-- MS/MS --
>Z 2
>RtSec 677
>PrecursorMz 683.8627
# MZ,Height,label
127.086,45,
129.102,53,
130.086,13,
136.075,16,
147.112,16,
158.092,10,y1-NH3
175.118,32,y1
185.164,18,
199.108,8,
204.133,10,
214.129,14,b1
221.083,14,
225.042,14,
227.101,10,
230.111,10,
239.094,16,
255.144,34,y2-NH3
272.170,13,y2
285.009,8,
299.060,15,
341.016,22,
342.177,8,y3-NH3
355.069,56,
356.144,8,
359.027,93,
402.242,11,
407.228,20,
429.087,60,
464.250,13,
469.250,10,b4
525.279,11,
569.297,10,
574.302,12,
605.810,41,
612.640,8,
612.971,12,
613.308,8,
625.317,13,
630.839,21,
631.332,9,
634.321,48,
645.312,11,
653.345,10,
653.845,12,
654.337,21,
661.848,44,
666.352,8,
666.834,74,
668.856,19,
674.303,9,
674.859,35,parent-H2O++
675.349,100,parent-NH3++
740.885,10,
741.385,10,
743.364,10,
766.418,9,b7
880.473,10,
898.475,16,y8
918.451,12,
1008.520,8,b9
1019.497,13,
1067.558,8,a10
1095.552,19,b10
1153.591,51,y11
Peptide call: [+57.0215]-RPGTPSLNQSPR - likely, 75%; another sequence or form - unlikely, 25%
Measured neutral mass: 1365.711 Da

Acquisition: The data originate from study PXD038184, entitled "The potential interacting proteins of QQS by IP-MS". Source organism: Arabidopsis thaliana. Sample details: material: anthers; time: flower stage 12-15; extract: immunoprecipitate. The digestion used trypsin. Instrument: LTQ (fragmentation by HCD).